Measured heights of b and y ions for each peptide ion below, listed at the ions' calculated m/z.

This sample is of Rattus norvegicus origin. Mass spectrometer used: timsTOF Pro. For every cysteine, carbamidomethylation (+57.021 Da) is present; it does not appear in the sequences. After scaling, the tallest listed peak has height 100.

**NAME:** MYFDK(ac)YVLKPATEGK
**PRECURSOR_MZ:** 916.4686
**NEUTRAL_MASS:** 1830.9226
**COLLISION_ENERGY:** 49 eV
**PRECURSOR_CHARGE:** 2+
|mass/charge|Abund|ion|
|:-:|:-:|:-:|
|295.111|44|b2|
|333.177|32|y3|
|434.225|27|y4|
|505.262|46|y5|
|557.206|24|b4|
|602.314|100|y6|
|727.312|42|b5|
|730.409|51|y7|
|843.493|78|y8|
|890.375|66|b6|
|942.562|47|y9|
|989.444|38|b7|
|1102.528|34|b8|
|1105.625|25|y10|
|1230.623|29|b9|
|1275.731|12|y11|
|1390.758|17|y12|
|1499.760|12|b12|
|1537.826|36|y13|

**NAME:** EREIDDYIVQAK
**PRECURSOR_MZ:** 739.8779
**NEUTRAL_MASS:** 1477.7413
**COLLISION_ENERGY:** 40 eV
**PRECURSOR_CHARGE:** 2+
|mass/charge|Abund|ion|
|:-:|:-:|:-:|
|346.208|33|y3|
|445.277|100|y4|
|528.278|21|b4|
|558.361|32|y5|
|643.305|50|b5|
|758.332|76|b6|
|836.451|46|y7|
|921.395|29|b7|
|951.478|22|y8|
|1034.479|100|b8|
|1133.547|46|b9|
|1193.605|54|y10|

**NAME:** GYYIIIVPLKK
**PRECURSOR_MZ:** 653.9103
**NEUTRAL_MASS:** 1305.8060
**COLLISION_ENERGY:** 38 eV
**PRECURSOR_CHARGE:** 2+
|mass/charge|Abund|ion|
|:-:|:-:|:-:|
|384.155|66|b3|
|485.345|100|y4|
|497.239|77|b4|
|584.413|36|y5|
|610.324|27|b5|
|697.497|56|y6|
|810.581|53|y7|
|923.665|43|y8|
|1086.729|7|y9|

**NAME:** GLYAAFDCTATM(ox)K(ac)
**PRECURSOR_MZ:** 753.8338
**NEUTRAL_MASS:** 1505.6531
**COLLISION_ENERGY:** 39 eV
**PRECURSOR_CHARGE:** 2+
|mass/charge|Abund|ion|
|:-:|:-:|:-:|
|334.176|74|b3|
|336.159|100|y2|
|405.213|53|b4|
|437.206|78|y3|
|476.250|53|b5|
|508.244|55|y4|
|609.291|91|y5|
|623.319|47|b6|
|738.346|36|b7|
|769.322|52|y6|
|884.349|41|y7|
|898.376|40|b8|
|999.424|29|b9|
|1031.417|36|y8|
|1070.461|38|b10|
|1102.454|46|y9|
|1171.509|39|b11|
|1173.491|22|y10|
|1336.555|24|y11|

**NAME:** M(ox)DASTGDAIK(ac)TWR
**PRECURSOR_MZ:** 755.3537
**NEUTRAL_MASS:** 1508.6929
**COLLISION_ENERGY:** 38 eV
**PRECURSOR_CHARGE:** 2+
|mass/charge|Abund|ion|
|:-:|:-:|:-:|
|263.070|51|b2|
|334.107|84|b3|
|361.198|100|y2|
|462.246|41|y3|
|579.208|70|b6|
|632.352|67|y4|
|694.235|68|b7|
|745.436|42|y5|
|816.473|56|y6|
|878.356|10|b9|
|931.500|57|y7|
|988.521|81|y8|
|1048.462|40|b10|
|1089.569|52|y9|
|1176.601|42|y10|
|1247.638|9|y11|
|1362.665|10|y12|

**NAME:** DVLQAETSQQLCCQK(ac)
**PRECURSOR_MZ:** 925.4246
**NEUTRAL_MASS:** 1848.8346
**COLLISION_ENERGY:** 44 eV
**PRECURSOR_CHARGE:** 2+
|mass/charge|Abund|ion|
|:-:|:-:|:-:|
|317.182|68|y2|
|328.187|56|b3|
|456.245|49|b4|
|477.213|59|y3|
|527.282|100|b5|
|637.243|89|y4|
|656.325|38|b6|
|750.327|32|y5|
|757.373|50|b7|
|844.405|36|b8|
|878.386|38|y6|
|972.463|23|b9|
|1006.444|13|y7|
|1093.476|77|y8|
|1100.522|34|b10|
|1194.524|16|y9|
|1213.606|26|b11|
|1373.637|31|b12|
|1394.604|49|y11|
|1522.662|45|y12|

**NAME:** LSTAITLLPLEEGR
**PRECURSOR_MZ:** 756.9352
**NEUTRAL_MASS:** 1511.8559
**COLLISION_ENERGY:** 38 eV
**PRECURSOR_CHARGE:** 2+
|mass/charge|Abund|ion|
|:-:|:-:|:-:|
|373.208|36|b4|
|486.292|24|b5|
|587.340|21|b6|
|603.310|17|y5|
|700.362|100|y6|
|700.424|20|b7|
|813.446|30|y7|
|813.508|7|b8|
|926.531|35|y8|
|1027.578|51|y9|
|1140.662|9|y10|
|1211.699|23|y11|
|1312.747|9|y12|

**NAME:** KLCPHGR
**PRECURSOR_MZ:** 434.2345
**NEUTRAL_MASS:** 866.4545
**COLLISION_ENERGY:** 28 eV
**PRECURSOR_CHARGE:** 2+
|mass/charge|Abund|ion|
|:-:|:-:|:-:|
|232.140|29|y2|
|242.186|34|b2|
|369.199|34|y3|
|402.217|58|b3|
|466.252|33|y4|
|626.283|100|y5|
|636.329|19|b5|
|739.367|55|y6|

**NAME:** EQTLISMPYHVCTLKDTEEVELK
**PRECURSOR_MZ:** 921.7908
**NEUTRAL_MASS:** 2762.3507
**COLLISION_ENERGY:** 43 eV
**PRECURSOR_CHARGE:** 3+
|mass/charge|Abund|ion|
|:-:|:-:|:-:|
|472.240|52|b4|
|488.308|100|y4|
|585.324|66|b5|
|652.851|79|y11^2+|
|962.468|10|y8|
|980.988|77|y16^2+|
|1090.024|91|y18^2+|
|1146.566|30|y19^2+|

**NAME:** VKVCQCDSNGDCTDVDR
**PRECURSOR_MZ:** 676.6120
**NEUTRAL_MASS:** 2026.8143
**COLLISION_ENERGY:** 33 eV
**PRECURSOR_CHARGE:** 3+
|mass/charge|Abund|ion|
|:-:|:-:|:-:|
|389.214|53|y3|
|445.697|97|b7^2+|
|487.270|72|b4|
|504.241|72|y4|
|765.320|48|y6|
|820.311|29|b14^2+|
|890.386|100|b7|
|937.368|77|y8|

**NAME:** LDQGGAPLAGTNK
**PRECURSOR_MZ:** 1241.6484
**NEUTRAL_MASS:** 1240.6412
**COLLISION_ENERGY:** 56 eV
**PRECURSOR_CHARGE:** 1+
|mass/charge|Abund|ion|
|:-:|:-:|:-:|
|471.220|58|b5|
|542.257|30|b6|
|700.399|95|y7|
|752.394|38|b8|
|771.436|100|y8|
|823.431|63|b9|
|828.457|50|y9|
|880.452|11|b10|
|885.479|67|y10|
|1013.537|55|y11|
|1128.564|80|y12|

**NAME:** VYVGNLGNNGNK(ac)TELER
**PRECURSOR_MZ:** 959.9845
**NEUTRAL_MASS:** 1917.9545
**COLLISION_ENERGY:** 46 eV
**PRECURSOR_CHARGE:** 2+
|mass/charge|Abund|ion|
|:-:|:-:|:-:|
|263.139|100|b2|
|304.162|68|y2|
|362.207|60|b3|
|417.246|8|y3|
|419.229|72|b4|
|533.272|40|b5|
|546.288|50|y4|
|646.356|48|b6|
|647.336|61|y5|
|703.377|44|b7|
|817.420|46|b8|
|817.441|9|y6|
|931.463|33|b9|
|931.484|42|y7|
|988.485|50|b10|
|988.506|17|y8|
|1102.528|51|b11|
|1102.549|7|y9|
|1216.592|20|y10|
|1272.633|41|b12|
|1273.613|40|y11|
|1386.697|33|y12|
|1557.762|10|y14|

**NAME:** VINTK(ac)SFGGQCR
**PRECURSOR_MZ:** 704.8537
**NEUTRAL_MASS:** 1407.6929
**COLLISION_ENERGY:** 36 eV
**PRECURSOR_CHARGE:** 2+
|mass/charge|Abund|ion|
|:-:|:-:|:-:|
|327.203|17|b3|
|335.150|28|y2|
|428.250|10|b4|
|463.208|22|y3|
|520.230|22|y4|
|577.251|38|y5|
|598.356|49|b5|
|685.388|22|b6|
|724.320|100|y6|
|811.352|69|y7|
|946.499|25|b9|
|981.457|40|y8|
|1082.505|20|y9|
|1196.548|13|y10|

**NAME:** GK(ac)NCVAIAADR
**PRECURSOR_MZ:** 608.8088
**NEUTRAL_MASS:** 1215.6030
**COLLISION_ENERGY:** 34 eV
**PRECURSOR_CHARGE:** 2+
|mass/charge|Abund|ion|
|:-:|:-:|:-:|
|228.134|12|b2|
|290.146|17|y2|
|342.177|7|b3|
|361.183|13|y3|
|432.220|49|y4|
|502.208|26|b4|
|545.304|65|y5|
|601.276|7|b5|
|616.341|100|y6|
|672.313|17|b6|
|715.410|78|y7|
|785.397|8|b7|
|856.435|6|b8|
|875.440|13|y8|
|927.472|2|b9|
|989.483|43|y9|